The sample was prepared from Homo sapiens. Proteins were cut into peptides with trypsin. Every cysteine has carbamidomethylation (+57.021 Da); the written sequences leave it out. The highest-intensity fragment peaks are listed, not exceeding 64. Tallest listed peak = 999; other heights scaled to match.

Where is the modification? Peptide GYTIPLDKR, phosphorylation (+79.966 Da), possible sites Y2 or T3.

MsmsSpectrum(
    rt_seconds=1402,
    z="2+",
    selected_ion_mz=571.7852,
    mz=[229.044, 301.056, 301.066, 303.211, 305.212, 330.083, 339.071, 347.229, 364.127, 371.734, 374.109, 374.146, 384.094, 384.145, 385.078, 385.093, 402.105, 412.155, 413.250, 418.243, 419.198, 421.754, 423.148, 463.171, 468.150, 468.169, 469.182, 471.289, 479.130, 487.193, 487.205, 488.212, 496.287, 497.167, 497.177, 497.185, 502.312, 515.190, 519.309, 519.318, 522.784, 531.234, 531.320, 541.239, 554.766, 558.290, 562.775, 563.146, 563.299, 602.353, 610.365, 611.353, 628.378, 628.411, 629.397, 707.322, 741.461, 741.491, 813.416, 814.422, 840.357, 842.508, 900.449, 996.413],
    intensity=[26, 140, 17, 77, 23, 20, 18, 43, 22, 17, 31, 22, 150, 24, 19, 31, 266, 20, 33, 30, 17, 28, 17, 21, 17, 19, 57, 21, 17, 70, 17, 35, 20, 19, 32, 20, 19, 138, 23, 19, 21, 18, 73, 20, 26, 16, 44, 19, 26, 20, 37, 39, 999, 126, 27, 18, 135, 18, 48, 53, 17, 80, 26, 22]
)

The site turns out to be Y2: GY[Phospho]TIPLDKR. The evidence from b2 at 301.056, y7^2 at 421.754 and y7 at 842.508 fits Y2 and not T3.

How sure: 99%
Labelled peaks: 628.378 (y5); 402.105 (b3); 384.094 (b3-18); 301.056 (b2); 515.190 (b4); 741.461 (y6); 842.508 (y7); 303.211 (y2); 531.320 (y4); 487.193 (a4); 562.775 (precursor-18^2); 611.353 (y5-17); 610.365 (y5-18); 413.250 (y7-17^2); 497.177 (b4-18); 374.109 (a3); 418.243 (y3); 421.754 (y7^2); 707.322 (b6-18); 840.357 (b7)